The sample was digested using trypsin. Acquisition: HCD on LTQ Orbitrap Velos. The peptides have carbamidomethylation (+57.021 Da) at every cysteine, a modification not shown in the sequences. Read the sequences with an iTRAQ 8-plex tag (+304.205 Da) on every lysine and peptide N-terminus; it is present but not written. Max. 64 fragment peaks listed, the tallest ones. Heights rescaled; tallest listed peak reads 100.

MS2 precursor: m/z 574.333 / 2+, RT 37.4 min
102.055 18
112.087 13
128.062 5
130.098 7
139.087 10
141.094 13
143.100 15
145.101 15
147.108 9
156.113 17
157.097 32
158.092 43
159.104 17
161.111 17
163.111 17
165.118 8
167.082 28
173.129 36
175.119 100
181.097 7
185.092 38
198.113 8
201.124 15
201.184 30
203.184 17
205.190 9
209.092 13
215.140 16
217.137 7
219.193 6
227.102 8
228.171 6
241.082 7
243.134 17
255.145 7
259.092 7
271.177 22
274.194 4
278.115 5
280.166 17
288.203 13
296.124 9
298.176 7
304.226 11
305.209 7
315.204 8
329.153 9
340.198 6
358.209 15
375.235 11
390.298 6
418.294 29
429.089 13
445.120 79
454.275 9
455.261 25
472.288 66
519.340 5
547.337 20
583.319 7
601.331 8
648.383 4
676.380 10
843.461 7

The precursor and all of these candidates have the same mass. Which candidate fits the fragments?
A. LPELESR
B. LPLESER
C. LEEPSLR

Candidate C. How many b and y ions does each candidate match? 2 for A, 2 for B and 8 for C.

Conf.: near certain
Annotation:
175.119	y1
288.203	y2
375.235	y3
472.288	y4
601.331	y5
418.294	b1
547.337	b2
676.380	b3
158.092	y1-NH3
271.177	y2-NH3
358.209	y3-NH3
454.275	y4-H2O
455.261	y4-NH3
583.319	y5-H2O
390.298	a1
519.340	a2
648.383	a3
280.166	int PSL-H2O
298.176	int PSL
102.055	Imm-E
112.087	Imm-R-NH3
305.209	tag ion